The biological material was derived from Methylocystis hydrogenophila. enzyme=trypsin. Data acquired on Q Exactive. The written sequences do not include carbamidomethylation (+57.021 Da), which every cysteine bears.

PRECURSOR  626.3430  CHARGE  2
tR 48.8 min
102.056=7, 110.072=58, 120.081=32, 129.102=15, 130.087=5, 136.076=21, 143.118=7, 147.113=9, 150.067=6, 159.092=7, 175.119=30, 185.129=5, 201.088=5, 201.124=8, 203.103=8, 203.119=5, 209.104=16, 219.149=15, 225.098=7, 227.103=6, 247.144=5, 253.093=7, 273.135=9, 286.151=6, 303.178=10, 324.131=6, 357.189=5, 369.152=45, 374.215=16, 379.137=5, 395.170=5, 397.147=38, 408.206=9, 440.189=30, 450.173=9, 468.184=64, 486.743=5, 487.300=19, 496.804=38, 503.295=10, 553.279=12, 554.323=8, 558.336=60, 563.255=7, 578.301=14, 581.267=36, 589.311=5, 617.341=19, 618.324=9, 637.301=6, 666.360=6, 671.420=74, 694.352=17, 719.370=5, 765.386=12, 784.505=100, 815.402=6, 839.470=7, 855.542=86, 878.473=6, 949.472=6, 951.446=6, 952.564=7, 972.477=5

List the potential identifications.
GSDHALIALAQR (confidence 0.99)

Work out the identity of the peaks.
784.505 [y7] | 855.542 [y8] | 671.420 [y6] | 468.184 [b5] | 558.336 [y5] | 110.072 [immonium H] | 369.152 [a4] | 496.804 [y9^2] | 397.147 [b4] | 581.267 [b6] | 440.189 [a5] | 175.119 [y1] | 487.300 [y4] | 617.341 [prec-H2O^2] | 694.352 [b7] | 209.104 [int HA] | 374.215 [y3] | 765.386 [b8] | 303.178 [y2] | 450.173 [b5-H2O] | 554.323 [y10^2] | 253.093 [int DH] | 225.098 [int DH-CO] | 563.255 [b6-H2O] | 286.151 [y2-NH3] | 878.473 [b9] | 666.360 [a7] | 324.131 [int DHA] | 357.189 [y3-NH3] | 379.137 [b4-H2O] | 185.129 [int AL]

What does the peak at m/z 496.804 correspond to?
The signal at m/z 496.804 is annotated y9^2: the last 9 residues (HALIALAQR), charge 2+.

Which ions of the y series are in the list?
y1, y2, y3, y4, y5, y6, y7, y8, y9 and y10.

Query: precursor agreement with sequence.
Against the calculated m/z of 626.3438, the error is -1.3 ppm.